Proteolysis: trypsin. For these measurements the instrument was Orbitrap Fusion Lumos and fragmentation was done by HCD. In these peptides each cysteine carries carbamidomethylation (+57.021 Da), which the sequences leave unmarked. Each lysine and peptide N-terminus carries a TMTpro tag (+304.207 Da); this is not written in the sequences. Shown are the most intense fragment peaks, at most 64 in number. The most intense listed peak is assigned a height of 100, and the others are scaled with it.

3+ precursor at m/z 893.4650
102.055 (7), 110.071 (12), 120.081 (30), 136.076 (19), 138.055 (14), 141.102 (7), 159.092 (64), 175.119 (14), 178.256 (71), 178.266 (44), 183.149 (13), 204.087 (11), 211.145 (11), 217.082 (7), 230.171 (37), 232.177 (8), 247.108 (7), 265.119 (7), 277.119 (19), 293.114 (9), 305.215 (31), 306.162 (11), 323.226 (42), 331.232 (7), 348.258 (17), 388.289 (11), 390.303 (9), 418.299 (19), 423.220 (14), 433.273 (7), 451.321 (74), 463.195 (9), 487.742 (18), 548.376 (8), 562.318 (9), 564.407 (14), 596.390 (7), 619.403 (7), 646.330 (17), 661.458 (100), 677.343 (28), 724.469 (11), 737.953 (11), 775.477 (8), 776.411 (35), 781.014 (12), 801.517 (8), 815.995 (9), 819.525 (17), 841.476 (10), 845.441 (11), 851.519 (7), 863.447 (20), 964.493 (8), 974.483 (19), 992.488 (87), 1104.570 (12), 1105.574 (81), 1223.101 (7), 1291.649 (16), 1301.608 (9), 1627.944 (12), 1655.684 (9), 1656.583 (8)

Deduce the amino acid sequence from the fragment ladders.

Neutral mass 2677.373 Da (precursor m/z 893.4650, 3+).

y series, read from the C-terminus, starting from water plus a proton (19.018):
y1 451.321: +432.303 = K(+304.21)
y2 564.407: +113.086 = L/I
y3 661.458: +97.051 = P
y5 819.525: +158.067 = a gap consistent with A + S, or G + T
From the final y ion to the whole peptide (MH+): 1858.86 = a gap that this step does not resolve

Starting from a proton (1.007), the b series reads from the N-terminus:
b1 433.273: +432.266 = Q with the terminal +304.21
b2 562.318: +129.045 = E
b3 677.343: +115.025 = D
b4 776.411: +99.068 = V
b5 863.447: +87.036 = S
b6 992.488: +129.041 = E
b7 1105.574: +113.086 = L/I
b8 1291.649: +186.075 = W

The complement of y 819.525 lies 568.21 from b 1291.649: a gap that this step does not resolve

Sequence with mass gaps: QEDVSELW<gap 568.21><gap 158.067>PLK. Mass does not tell L from I, so L stands for either.

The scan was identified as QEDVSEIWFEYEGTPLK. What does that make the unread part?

FEYE accounts for the 568.21 gap (calc. 568.217).
GT accounts for the 158.067 gap (calc. 158.069).
Calculated mass 2677.377 Da; observed 2677.373 Da.

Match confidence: 0.99
Interpreted peaks: y1 (451.32) | y2 (564.41) | y3 (661.46) | y3 2+ (331.23) | y5 (819.53) | b1 (433.27) | b2 (562.32) | b3 (677.34) | b4 (776.41) | b5 (863.45) | b6 (992.49) | b7 (1105.57) | b8 (1291.65) | y5-H2O (801.52) | b5-H2O (845.44) | b6-H2O (974.48) | a6 (964.49) | PL-CO internal (183.15) | PL internal (211.15) | SE internal (217.08) | EY-CO internal (265.12) | FE internal (277.12) | EY internal (293.11) | WFE internal (463.20) | imm. E (102.06) | imm. F (120.08) | imm. Y (136.08) | imm. W (159.09) | tag ion (305.22)